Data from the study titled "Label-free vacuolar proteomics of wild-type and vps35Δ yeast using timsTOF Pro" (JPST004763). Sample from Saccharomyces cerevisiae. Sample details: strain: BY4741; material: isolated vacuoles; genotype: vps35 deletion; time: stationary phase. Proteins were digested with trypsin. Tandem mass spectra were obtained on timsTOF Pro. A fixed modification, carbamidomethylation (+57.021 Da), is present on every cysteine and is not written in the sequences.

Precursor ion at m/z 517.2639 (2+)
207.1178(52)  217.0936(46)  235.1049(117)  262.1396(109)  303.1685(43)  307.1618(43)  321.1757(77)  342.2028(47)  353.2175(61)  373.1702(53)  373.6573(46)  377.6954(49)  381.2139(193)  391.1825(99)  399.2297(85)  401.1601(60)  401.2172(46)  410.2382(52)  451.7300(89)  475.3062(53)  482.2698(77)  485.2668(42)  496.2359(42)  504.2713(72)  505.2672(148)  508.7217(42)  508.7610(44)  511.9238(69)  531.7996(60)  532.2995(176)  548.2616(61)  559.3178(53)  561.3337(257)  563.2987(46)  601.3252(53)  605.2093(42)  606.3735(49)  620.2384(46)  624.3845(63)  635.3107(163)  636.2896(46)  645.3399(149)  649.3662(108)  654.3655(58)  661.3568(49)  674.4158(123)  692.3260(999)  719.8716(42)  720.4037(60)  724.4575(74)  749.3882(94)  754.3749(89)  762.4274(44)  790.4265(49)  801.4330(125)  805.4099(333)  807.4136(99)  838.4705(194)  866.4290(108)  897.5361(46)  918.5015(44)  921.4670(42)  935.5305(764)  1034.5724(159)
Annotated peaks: y2 +DK (262.1396) | y3 +E (391.1825) | y4 +I (504.2713) | y5 +M (635.3107) | y6 +G (692.3260) | y7 +I (805.4099) | b3 +EVI (342.2028) | b4 +G (399.2297) | y3-18 (373.1702) | b4-18 (381.2139) | b7-18 (754.3749) | parent-17(2+) (508.7610)
Hits:
1. EVIGMIEDK (prob. 0.99)
PTMs: none
Calculated monoisotopic mass: 1032.5161 Da
Error: -2.8 ppm
Backbone bonds with an ion: 6 of 8
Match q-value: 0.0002
Measured neutral mass: 1032.513 Da